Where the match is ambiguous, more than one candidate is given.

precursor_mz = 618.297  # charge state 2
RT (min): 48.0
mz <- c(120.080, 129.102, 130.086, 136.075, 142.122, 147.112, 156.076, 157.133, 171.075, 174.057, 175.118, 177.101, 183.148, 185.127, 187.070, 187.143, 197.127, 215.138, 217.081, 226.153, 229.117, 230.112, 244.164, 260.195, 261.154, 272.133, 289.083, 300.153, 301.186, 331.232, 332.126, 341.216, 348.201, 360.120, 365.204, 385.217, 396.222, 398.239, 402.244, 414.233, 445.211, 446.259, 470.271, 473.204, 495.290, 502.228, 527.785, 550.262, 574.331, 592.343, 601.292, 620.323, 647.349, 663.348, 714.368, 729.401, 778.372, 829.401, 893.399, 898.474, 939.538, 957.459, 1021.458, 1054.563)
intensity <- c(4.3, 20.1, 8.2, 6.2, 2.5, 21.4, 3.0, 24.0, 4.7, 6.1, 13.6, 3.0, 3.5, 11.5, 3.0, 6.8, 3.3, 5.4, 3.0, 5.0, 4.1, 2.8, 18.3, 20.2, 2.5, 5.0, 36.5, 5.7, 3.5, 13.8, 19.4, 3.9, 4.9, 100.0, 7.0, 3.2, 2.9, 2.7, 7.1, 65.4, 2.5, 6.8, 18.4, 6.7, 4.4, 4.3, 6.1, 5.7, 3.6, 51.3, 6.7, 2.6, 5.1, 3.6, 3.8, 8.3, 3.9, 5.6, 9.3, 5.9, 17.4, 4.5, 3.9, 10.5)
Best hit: LTQDDLEM[+15.9949]VR, highly likely
Modified residues: oxidation on M8 | Share of listed intensity explained: 10% | Bonds covered: 6 of 9 | Protein: Titin (Ttn, A2ASS6) | Species: Mus musculus | Order not fixed by the main ion series: L1-T2, E7-V9
Peaks accounted for: 175.118 y1 +R, 550.262 y4 +EM[+15.9949]V, 663.348 y5 +L, 778.372 y6 +D, 893.399 y7 +D, 1021.458 y8 +Q, 215.138 b2 +LT, 829.401 y7-CH4SO, 957.459 y8-CH4SO, 502.228 y8-H2O^2, 197.127 b2-H2O, 187.143 a2

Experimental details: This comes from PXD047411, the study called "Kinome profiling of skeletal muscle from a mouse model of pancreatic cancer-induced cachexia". The sample was prepared from Mus musculus. Sample conditions: strain: C57BL/6J; material: quadriceps muscle; extract: multiplexed kinase inhibitor bead enrichment. Digestion enzyme: trypsin. How were the spectra acquired? On Q Exactive HF, using HCD.